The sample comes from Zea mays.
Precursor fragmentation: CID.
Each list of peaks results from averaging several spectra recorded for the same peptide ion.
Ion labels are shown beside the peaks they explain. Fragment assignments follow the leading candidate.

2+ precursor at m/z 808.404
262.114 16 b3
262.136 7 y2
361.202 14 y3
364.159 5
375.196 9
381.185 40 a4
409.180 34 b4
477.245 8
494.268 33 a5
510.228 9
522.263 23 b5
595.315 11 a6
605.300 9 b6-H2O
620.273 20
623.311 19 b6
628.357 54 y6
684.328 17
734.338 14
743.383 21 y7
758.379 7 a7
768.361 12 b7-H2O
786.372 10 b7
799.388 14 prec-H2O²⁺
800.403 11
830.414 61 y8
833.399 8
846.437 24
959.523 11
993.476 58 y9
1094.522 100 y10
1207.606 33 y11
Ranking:
#1 GFGFITYSDPAVVDK, confident, 99%
Molecular formula: C76H110N16O23
Explained intensity: 81%
Bonds covered: 9 of 14
Order not fixed by the main ion series: G1-G3, P10-V12, D14-K15